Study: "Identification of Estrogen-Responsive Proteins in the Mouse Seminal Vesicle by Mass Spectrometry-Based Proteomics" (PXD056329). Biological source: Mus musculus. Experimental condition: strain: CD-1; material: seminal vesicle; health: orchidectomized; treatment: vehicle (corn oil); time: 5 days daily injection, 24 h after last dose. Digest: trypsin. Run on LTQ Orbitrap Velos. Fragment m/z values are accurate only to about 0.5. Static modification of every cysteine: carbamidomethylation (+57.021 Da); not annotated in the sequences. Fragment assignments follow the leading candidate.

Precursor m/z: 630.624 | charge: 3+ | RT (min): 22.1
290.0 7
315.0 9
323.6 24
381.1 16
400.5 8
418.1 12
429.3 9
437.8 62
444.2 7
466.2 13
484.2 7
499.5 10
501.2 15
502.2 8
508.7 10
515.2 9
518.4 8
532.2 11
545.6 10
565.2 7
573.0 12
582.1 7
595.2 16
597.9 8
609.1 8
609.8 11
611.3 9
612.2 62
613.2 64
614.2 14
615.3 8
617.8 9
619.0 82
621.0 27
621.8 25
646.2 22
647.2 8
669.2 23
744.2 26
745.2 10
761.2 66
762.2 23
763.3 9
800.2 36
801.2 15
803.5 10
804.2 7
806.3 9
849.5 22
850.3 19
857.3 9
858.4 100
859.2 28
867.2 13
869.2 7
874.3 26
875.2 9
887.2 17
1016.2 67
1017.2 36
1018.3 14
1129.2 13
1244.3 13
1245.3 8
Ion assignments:
290.0 → y2 +DR
418.1 → y3 +K
532.2 → y4 +N
646.2 → y5 +N
323.6 → y5²⁺
761.2 → y6 +D
381.1 → y6²⁺
874.3 → y7 +I
437.8 → y7²⁺
545.6 → y9²⁺ +SE
611.3 → y10²⁺ +M
669.2 → b5
800.2 → b6 +M
400.5 → b6²⁺
887.2 → b7 +S
444.2 → b7²⁺
1016.2 → b8 +E
508.7 → b8²⁺
1129.2 → b9 +I
565.2 → b9²⁺
1244.3 → b10 +D
858.4 → b14²⁺
744.2 → y6-NH3
857.3 → y7-NH3
869.2 → b7-H2O
849.5 → b14-H2O²⁺
647.2 → y5 iso1
745.2 → y6-NH3 iso1
762.2 → y6 iso1
801.2 → b6 iso1
875.2 → y7 iso1
1017.2 → b8 iso1
1245.3 → b10 iso1
Putative IDs:
1) M[Oxidation]REHVMSEIDNNKDR (about even, 60%)
2) MREHVM[Oxidation]SEIDNNKDR (less likely, 35%)
Too few site-determining ions to place the modification firmly.
Source protein: Nucleobindin-2 (Nucb2, P81117)
Residues: 297-311
Observed mass: 1888.850 Da